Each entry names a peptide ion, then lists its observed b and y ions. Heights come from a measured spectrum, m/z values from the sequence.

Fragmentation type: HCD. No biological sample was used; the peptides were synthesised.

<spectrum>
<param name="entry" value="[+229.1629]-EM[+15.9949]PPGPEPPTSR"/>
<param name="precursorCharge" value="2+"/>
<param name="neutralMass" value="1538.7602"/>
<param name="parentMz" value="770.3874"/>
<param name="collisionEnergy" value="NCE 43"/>
<moz>175.119 262.151 359.213 363.199 392.203 460.251 469.241 506.248 517.767 557.304 603.301 757.375 783.400 840.421 937.474 983.471 1034.526</moz>
<intensity>19 6 74 1 2 6 3 14 6 100 2 3 4 5 10 2 14</intensity>
<ann>"y1" "y2" "b1" "y3" "y7 2+" "y4" "y9 2+" "b2" "y10 2+" "y5" "b3" "b5" "y7" "y8" "y9" "b7" "y10"</ann>
</spectrum>

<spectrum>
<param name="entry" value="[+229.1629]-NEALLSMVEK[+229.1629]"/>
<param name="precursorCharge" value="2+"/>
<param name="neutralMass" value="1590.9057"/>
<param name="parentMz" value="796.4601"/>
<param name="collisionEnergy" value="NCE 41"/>
<moz>344.213 376.276 473.256 505.318 544.293 604.387 657.377 735.427 770.461 822.459 857.493 935.543 988.534 1048.627 1087.602 1119.665 1216.645 1248.707</moz>
<intensity>39 56 81 32 100 22 78 16 39 32 33 18 11 8 7 7 4 3</intensity>
<ann>"b1" "y1" "b2" "y2" "b3" "y3" "b4" "y4" "b5" "y5" "b6" "y6" "b7" "y7" "b8" "y8" "b9" "y9"</ann>
</spectrum>

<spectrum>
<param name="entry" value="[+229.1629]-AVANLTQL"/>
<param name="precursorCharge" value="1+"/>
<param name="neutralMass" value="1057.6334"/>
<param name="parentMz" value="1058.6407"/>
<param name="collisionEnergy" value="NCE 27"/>
<moz>260.160 301.207 361.208 400.276 471.313 585.356 698.440 799.488 927.546</moz>
<intensity>3 21 5 51 49 57 100 67 73</intensity>
<ann>"y2" "b1" "y3" "b2" "b3" "b4" "b5" "b6" "b7"</ann>
</spectrum>

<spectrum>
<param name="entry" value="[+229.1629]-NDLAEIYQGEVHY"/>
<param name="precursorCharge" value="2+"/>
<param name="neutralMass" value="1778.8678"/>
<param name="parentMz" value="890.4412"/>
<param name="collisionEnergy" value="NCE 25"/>
<moz>319.140 344.213 418.208 459.240 547.251 572.324 604.273 643.361 732.331 772.404 799.904 885.488 895.394 1008.479 1048.551 1176.610 1208.558 1233.631 1321.642 1362.674 1461.742</moz>
<intensity>100 4 19 17 2 6 10 6 3 17 47 24 5 2 9 5 1 2 1 6 5</intensity>
<ann>"y2" "b1" "y3" "b2" "y4" "b3" "y5" "b4" "y6" "b5" "b12 2+" "b6" "y7" "y8" "b7" "b8" "y10" "b9" "y11" "b10" "b11"</ann>
</spectrum>

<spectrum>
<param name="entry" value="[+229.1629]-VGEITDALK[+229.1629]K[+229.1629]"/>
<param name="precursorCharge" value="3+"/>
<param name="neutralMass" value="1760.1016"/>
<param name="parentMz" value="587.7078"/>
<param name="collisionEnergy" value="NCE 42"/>
<moz>329.239 367.270 376.276 386.260 423.812 459.331 515.303 516.845 567.368 623.910 628.387 693.424 716.942 729.434 733.534 844.461 915.498 917.655 1028.583 1032.682 1133.729 1375.856 1432.878</moz>
<intensity>50 9 57 19 7 100 52 7 10 10 14 6 27 6 9 41 12 6 7 5 7 3 2</intensity>
<ann>"b1" "y2 2+" "y1" "b2" "y3 2+" "y4 2+" "b3" "y5 2+" "y6 2+" "y7 2+" "b4" "b9 2+" "y9 2+" "b5" "y2" "b6" "b7" "y4" "b8" "y5" "y6" "y8" "y9"</ann>
</spectrum>

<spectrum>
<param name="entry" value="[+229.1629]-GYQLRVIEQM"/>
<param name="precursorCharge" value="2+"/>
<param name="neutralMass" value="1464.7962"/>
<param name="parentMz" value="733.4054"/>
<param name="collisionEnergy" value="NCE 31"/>
<moz>150.058 278.117 287.192 424.253 450.255 473.787 530.329 578.314 594.851 658.880 691.398 847.499 1188.694</moz>
<intensity>14 11 11 22 9 11 19 23 100 83 20 8 10</intensity>
<ann>"y1" "y2" "b1" "b5 2+" "b2" "b6 2+" "b7 2+" "b3" "b8 2+" "b9 2+" "b4" "b5" "b8"</ann>
</spectrum>

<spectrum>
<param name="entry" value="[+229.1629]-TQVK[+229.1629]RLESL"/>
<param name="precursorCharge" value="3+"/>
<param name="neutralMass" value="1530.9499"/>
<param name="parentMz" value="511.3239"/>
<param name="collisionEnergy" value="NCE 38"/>
<moz>132.102 219.134 331.218 348.177 458.305 459.276 487.813 536.356 537.348 558.345 601.377 617.362 657.419</moz>
<intensity>34 51 18 2 100 67 6 6 10 11 21 5 4</intensity>
<ann>"y1" "y2" "b1" "y3" "b4 2+" "b2" "y6 2+" "b5 2+" "y7 2+" "b3" "y8 2+" "y5" "b7 2+"</ann>
</spectrum>

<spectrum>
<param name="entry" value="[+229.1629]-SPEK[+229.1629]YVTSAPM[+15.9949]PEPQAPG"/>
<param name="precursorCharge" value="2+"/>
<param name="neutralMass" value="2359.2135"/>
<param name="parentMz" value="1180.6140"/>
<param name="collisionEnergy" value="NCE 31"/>
<moz>173.092 244.129 317.202 372.188 469.241 543.298 695.336 711.406 759.932 833.450 881.976 939.424 946.497 995.024 1010.461 1059.053 1063.619 1094.572 1162.687 1263.735 1350.767 1421.804 1518.857 1665.892 1891.988</moz>
<intensity>13 19 15 2 77 5 25 44 8 68 3 17 100 6 2 44 16 31 24 17 25 74 2 15 7</intensity>
<ann>"y2" "y3" "b1" "y4" "y5" "b3" "y7" "b9 2+" "b10 2+" "b11 2+" "b12 2+" "y9" "b13 2+" "b14 2+" "y10" "b15 2+" "b5" "b16 2+" "b6" "b7" "b8" "b9" "b10" "b11" "b13"</ann>
</spectrum>

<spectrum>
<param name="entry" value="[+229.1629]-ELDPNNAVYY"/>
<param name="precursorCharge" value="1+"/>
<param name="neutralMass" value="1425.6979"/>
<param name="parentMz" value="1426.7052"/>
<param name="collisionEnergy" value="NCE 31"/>
<moz>359.213 472.297 587.324 684.377 798.419 840.389 912.462 983.500 1082.568 1245.631</moz>
<intensity>11 9 100 2 8 2 20 34 22 7</intensity>
<ann>"b1" "b2" "b3" "b4" "b5" "y7" "b6" "b7" "b8" "b9"</ann>
</spectrum>

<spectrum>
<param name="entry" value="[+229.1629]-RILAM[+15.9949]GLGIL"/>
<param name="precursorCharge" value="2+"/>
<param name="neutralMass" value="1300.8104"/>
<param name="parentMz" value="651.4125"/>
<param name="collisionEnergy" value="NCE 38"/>
<moz>132.102 245.186 302.207 386.271 415.760 444.270 499.355 500.812 529.323 585.865 612.439 683.477 830.512 887.533 1000.617 1057.639</moz>
<intensity>13 14 1 7 6 23 3 27 100 19 4 6 1 4 3 20</intensity>
<ann>"y1" "y2" "y3" "b1" "b5 2+" "b6 2+" "b2" "b7 2+" "b8 2+" "b9 2+" "b3" "b4" "b5" "b6" "b7" "b8"</ann>
</spectrum>

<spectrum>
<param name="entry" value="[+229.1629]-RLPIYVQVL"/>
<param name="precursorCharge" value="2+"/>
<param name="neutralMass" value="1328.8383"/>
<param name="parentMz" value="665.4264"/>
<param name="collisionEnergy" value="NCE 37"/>
<moz>132.102 231.170 355.250 386.271 436.781 486.316 499.355 550.345 599.879 709.492 872.556 971.624 1099.682</moz>
<intensity>6 6 6 4 28 28 2 100 11 4 8 8 7</intensity>
<ann>"y1" "y2" "b4 2+" "b1" "b5 2+" "b6 2+" "b2" "b7 2+" "b8 2+" "b4" "b5" "b6" "b7"</ann>
</spectrum>

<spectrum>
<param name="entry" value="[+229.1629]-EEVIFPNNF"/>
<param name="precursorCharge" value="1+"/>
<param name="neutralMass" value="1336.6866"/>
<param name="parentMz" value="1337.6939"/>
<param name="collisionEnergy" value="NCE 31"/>
<moz>359.213 488.255 491.225 587.324 638.293 700.408 847.476 944.529 1058.572 1172.615</moz>
<intensity>6 37 9 75 7 100 64 1 3 3</intensity>
<ann>"b1" "b2" "y4" "b3" "y5" "b4" "b5" "b6" "b7" "b8"</ann>
</spectrum>

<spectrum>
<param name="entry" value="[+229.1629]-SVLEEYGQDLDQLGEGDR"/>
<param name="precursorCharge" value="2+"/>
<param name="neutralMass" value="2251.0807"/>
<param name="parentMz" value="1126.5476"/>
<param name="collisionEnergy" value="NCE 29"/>
<moz>175.119 290.146 317.202 347.167 416.271 476.210 529.355 533.231 646.315 658.397 774.374 787.440 889.401 950.503 1002.485 1007.525 1135.583 1245.571 1250.610 1302.592 1363.694 1465.655 1478.721 1594.698 1606.780 1719.864 1723.741 1776.885 1836.825 1905.928 1935.893</moz>
<intensity>41 2 29 31 43 5 39 21 11 51 100 58 12 36 65 14 16 6 58 40 12 36 62 23 11 10 21 3 21 7 8</intensity>
<ann>"y1" "y2" "b1" "y3" "b2" "y4" "b3" "y5" "y6" "b4" "y7" "b5" "y8" "b6" "y9" "b7" "b8" "y11" "b9" "y12" "b10" "y13" "b11" "y14" "b12" "b13" "y15" "b14" "y16" "b15" "y17"</ann>
</spectrum>

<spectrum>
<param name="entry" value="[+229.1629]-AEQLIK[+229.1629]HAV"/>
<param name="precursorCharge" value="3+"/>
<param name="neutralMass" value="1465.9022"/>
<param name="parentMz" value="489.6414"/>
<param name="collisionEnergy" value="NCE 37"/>
<moz>118.086 189.123 301.207 326.182 342.224 430.250 558.308 571.371 639.900 671.393 683.440 784.477 796.524</moz>
<intensity>2 4 5 12 1 13 41 100 4 30 12 7 2</intensity>
<ann>"y1" "y2" "b1" "y3" "y4 2+" "b2" "b3" "b6 2+" "b7 2+" "b4" "y4" "b5" "y5"</ann>
</spectrum>